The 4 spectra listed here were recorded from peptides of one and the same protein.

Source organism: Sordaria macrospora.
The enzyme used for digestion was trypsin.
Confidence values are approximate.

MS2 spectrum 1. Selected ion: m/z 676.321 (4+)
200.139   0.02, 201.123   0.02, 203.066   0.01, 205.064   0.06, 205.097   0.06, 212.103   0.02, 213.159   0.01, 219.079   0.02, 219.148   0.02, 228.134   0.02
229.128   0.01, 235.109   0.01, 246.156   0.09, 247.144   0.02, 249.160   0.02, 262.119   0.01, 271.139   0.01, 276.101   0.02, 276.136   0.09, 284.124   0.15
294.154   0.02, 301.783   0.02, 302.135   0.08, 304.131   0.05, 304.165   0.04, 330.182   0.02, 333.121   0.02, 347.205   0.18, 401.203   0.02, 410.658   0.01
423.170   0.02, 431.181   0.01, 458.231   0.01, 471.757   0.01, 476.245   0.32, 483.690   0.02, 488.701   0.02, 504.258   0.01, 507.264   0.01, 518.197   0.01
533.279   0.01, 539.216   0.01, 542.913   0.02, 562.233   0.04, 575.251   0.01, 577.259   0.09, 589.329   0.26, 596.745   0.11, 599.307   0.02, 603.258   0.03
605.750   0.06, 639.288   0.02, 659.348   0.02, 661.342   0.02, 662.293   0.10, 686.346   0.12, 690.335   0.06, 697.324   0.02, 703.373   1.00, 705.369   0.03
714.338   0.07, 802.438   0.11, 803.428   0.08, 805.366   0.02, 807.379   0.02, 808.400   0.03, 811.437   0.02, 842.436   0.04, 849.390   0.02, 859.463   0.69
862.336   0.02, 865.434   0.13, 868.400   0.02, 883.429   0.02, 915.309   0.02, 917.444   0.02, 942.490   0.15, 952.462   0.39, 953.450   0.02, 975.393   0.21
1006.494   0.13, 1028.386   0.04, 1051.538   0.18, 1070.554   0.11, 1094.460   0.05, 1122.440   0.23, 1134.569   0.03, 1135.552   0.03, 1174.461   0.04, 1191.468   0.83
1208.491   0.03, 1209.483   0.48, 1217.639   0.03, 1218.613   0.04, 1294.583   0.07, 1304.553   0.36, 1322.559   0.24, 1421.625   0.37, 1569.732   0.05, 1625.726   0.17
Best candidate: GVHDGHEENFSIVFGAM(ox)GVNLETAR
Est. probability: 99%
Not ruled out: none close
Labelled peaks: {"y6+": 703.373, "b11-H2O+": 1191.468, "y8+": 859.463, "b11+": 1209.483, "b13+": 1421.625, "b12-H2O+": 1304.553, "y4+": 476.245, "y5+": 589.329, "b12+": 1322.559, "b10+": 1122.440, "b9+": 975.393, "y3+": 347.205, "b15+": 1625.726, "y9+": 1006.494, "y6-NH3+": 686.346, "y11-CH4SO+": 1070.554, "b11-NH3++": 596.745, "y7+": 802.438, "y2+": 246.156, "b6++": 302.135, "a12+": 1294.583, "b4++": 205.097, "int. M(ox)G": 205.064, "a10+": 1094.460, "int. M(ox)GV": 304.131, "int. VFG": 304.165, "y8-NH3+": 842.436, "y11+": 1134.569, "b6+": 603.258, "y23+++": 849.390, "int. VF": 247.144, "int. VF-CO": 219.148, "int. AM(ox)": 219.079, "int. GAM(ox)": 276.101, "int. FGAM(ox)": 423.170, "int. NL-CO": 200.139, "b3+": 294.154, "int. GAM(ox)G": 333.121, "y3-NH3+": 330.182, "int. SI": 201.123, "int. NL": 228.134, "int. IV": 213.159, "y4-H2O+": 458.231, "int. GVN": 271.139, "y2-NH3+": 229.128, "b8++": 431.181, "int. NF": 262.119, "int. FS": 235.109}
Apparently also in the isolation window: DSVVSGFQWATR (2+, m/z 676.83): b2+ 203.066, b4+ 401.203, y4+ 533.279, y5+ 661.342, y7+ 865.434, y8+ 952.462

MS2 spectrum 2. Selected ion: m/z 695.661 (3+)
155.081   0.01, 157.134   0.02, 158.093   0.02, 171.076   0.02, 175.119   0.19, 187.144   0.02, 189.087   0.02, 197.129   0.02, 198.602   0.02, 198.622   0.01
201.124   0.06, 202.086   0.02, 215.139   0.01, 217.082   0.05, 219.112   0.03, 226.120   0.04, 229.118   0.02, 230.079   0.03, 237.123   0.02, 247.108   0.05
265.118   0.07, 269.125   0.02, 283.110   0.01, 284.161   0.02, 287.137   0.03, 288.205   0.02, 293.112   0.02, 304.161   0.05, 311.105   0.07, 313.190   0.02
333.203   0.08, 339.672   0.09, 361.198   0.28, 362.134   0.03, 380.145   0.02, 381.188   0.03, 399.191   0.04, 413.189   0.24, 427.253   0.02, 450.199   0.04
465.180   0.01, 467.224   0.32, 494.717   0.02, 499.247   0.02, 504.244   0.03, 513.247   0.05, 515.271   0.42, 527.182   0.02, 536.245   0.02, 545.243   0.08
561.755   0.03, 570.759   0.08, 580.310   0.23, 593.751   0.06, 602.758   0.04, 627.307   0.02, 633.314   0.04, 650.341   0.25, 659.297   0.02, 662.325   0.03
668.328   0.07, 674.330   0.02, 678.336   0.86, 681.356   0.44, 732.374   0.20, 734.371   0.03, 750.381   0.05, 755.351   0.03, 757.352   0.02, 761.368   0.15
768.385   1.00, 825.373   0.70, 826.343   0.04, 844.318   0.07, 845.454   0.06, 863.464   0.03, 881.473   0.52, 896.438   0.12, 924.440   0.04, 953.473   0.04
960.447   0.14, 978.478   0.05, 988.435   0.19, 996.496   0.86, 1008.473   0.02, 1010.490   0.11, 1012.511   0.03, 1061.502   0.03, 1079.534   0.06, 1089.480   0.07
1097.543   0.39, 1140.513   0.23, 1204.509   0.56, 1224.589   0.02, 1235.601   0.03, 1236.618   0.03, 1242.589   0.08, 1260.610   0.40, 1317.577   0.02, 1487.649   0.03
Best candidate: RGFPGYM(ox)YTDLSTIYER
Est. probability: 99%
Not ruled out: none close
Labelled peaks: {"y6+": 768.385, "b6+": 678.336, "y8+": 996.496, "b7+": 825.373, "b10+": 1204.509, "y7+": 881.473, "y5+": 681.356, "b5+": 515.271, "y10+": 1260.610, "y9+": 1097.543, "y3+": 467.224, "b3+": 361.198, "a6+": 650.341, "b7++": 413.189, "b10-CH4SO+": 1140.513, "y4+": 580.310, "y1+": 175.119, "b8+": 988.435, "b7-CH4SO+": 761.368, "b6++": 339.672, "a3+": 333.203, "b9++": 545.243, "y10-H2O+": 1242.589, "int. YM(ox)": 311.105, "int. YT": 265.118, "b9+": 1089.480, "b10-H2O++": 593.751, "int. LS": 201.124, "y9-H2O+": 1079.534, "y2+": 304.161, "int. YT-H2O": 247.108, "int. TD": 217.082, "y6-H2O+": 750.381, "b8-CH4SO+": 924.440, "b10++": 602.758, "y3-NH3+": 450.199, "int. YTD-H2O": 362.134, "y7-H2O+": 863.464, "y2-NH3+": 287.137, "b13-H2O+": 1487.649, "int. YT-CO": 237.123, "precursor-CH4SO+++": 674.330, "int. YTD": 380.145, "int. M(ox)YTD": 527.182, "int. ST-H2O": 171.076, "int. YE": 293.112, "b9-H2O++": 536.245, "b8++": 494.717, "int. DL": 229.118, "y1-NH3+": 158.093, "int. TI-H2O": 197.129, "int. TI-CO": 187.144, "b11++": 659.297, "int. ST": 189.087, "int. PGYM(ox)": 465.180, "int. TI": 215.139, "int. PG": 155.081, "int. YM(ox)-CO": 283.110}

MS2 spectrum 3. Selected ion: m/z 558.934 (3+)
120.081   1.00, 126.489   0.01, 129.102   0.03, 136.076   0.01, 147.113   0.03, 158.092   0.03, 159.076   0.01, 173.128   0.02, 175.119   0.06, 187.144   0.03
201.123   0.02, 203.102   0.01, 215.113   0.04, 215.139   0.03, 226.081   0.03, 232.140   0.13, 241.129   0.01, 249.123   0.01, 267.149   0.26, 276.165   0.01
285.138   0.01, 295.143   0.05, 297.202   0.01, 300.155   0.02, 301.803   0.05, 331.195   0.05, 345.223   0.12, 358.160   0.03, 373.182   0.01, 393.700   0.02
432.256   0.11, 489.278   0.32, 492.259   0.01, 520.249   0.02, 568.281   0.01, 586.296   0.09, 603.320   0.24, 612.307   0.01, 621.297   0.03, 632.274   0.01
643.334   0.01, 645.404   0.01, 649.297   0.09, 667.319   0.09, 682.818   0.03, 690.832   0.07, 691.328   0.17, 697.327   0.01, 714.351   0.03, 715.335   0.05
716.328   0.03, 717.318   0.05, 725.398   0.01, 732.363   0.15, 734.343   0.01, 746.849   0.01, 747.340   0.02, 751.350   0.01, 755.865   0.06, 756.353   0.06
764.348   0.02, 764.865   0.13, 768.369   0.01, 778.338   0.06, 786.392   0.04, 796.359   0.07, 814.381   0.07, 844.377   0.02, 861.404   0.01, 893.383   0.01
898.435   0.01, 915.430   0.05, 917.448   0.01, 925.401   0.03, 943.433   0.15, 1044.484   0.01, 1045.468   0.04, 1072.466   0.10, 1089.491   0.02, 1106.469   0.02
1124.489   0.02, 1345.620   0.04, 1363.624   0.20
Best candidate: FFTRDFEENGSLGR
Est. probability: 99%
Not ruled out: none close
Labelled peaks: {"F immonium": 120.081, "y5+": 489.278, "a2+": 267.149, "y6+": 603.320, "y12-NH3+": 1363.624, "y7+": 732.363, "b7+": 943.433, "y2+": 232.140, "y3+": 345.223, "y4+": 432.256, "b8+": 1072.466, "y6-NH3+": 586.296, "b5+": 667.319, "y12++": 690.832, "b6+": 814.381, "y1+": 175.119, "y7-NH3+": 715.335, "a7+": 915.430, "b2+": 295.143, "a6+": 786.392, "y2-NH3+": 215.113, "y7-H2O+": 714.351, "y1-NH3+": 158.092, "int. SL-CO": 173.128, "int. FTRD": 520.249, "int. SL": 201.123, "y10-NH3+": 1106.469, "y8-NH3+": 844.377, "a8+": 1044.484, "int. TRD": 373.182, "y8+": 861.404, "int. FT": 249.123}

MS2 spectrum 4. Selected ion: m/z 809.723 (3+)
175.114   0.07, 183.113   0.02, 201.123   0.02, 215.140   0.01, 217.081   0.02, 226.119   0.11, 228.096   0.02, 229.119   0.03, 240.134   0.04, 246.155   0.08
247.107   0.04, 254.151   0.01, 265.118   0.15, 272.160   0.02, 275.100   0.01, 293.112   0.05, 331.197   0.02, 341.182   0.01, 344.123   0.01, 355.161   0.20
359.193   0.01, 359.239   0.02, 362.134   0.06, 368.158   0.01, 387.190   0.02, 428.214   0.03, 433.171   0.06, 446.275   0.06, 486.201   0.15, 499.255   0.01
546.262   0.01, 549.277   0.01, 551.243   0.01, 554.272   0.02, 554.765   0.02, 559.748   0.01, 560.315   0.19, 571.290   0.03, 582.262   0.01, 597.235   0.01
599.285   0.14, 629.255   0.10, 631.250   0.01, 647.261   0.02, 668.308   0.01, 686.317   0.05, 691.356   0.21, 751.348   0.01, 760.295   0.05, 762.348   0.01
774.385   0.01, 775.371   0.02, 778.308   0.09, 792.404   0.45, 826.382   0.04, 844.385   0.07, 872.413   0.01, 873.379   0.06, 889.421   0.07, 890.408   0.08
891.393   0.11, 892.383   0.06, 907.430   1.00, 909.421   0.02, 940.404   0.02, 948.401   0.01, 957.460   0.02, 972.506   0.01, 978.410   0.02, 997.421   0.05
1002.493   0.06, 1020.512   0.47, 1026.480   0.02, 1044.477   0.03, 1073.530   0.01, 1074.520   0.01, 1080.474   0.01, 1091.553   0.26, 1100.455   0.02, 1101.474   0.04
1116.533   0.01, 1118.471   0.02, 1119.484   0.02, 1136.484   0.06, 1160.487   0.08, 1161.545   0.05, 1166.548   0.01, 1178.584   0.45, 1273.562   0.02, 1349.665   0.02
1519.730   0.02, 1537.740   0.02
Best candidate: EYPQEMISTGISAIDTMNSIAR
Est. probability: 99%
Not ruled out: none close
Labelled peaks: {"y8+": 907.430, "y9+": 1020.512, "y11+": 1178.584, "y7+": 792.404, "y10+": 1091.553, "y6+": 691.356, "int. PQE": 355.161, "y5+": 560.315, "int. PQEM": 486.201, "a2+": 265.118, "int. PQEMI": 599.285, "b7+": 891.393, "int. PQ": 226.119, "b5-H2O+": 629.255, "b6+": 778.308, "y2+": 246.155, "y8-NH3+": 890.408, "y8-H2O+": 889.421, "b10+": 1136.484, "y9-H2O+": 1002.493, "b7-H2O+": 873.379, "y4+": 446.275, "b2+": 293.112, "b6-H2O+": 760.295, "int. PQEMIS": 686.317, "y11-NH3+": 1161.545, "int. ID": 229.119, "b10-H2O+ M+1": 1119.484, "y3+": 359.239, "int. IS": 201.123, "b10-H2O+": 1118.471, "int. IS-H2O": 183.113, "b8+": 978.410, "y7-NH3+": 775.371, "int. TGI": 272.160, "y15-NH3+": 1519.730, "int. DT": 217.081, "b5+": 647.261, "int. SAID": 387.190, "y10-NH3+": 1074.520, "y7-H2O+": 774.385, "y10-H2O+": 1073.530, "int. TGI-H2O": 254.151, "int. ISTG": 359.193, "b2-H2O+": 275.100}

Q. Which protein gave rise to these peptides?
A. Vacuolar proton pump subunit B (SMACR_06242, A0A8S8ZRD6).

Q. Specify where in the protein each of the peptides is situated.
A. EYPQEMISTGISAIDTMNSIAR (135-156), GVHDGHEENFSIVFGAMGVNLETAR (193-217), FFTRDFEENGSLGR (218-231), RGFPGYMYTDLSTIYER (296-312).

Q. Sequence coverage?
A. The peptides cover 78 of the 514 residues, i.e. 15%.